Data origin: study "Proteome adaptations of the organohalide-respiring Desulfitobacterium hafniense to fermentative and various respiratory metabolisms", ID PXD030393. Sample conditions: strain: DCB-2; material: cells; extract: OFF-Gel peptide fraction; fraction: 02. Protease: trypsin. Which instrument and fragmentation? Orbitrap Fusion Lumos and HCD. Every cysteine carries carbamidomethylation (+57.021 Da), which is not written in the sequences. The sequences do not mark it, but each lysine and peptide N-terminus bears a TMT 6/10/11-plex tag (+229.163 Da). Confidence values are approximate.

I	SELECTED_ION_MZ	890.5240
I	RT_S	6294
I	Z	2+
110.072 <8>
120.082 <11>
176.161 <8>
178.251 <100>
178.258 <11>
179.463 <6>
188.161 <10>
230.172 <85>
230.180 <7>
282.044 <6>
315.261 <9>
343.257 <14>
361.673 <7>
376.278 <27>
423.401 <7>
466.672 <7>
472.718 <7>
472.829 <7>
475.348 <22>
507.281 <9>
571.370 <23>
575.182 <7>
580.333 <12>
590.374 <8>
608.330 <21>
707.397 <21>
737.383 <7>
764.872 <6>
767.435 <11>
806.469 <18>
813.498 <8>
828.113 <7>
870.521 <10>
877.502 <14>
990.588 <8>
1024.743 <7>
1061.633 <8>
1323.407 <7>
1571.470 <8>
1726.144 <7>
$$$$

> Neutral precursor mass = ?
1779.033 Da, found by subtracting 1.00728 from the m/z and multiplying the difference by 2.

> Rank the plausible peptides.
1. YNTVVALAEDVK (99%)

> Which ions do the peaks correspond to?
y1+ +K 376.278 | y2+ +V 475.348 | y3+ +D 590.374 | b2+ +YN 507.281 | b3+ +T 608.330 | b4+ +V 707.397 | b5+ +V 806.469 | b6+ +A 877.502 | b7+ +L 990.588 | b8+ +A 1061.633 | a3+ 580.333 | intact tag 230.172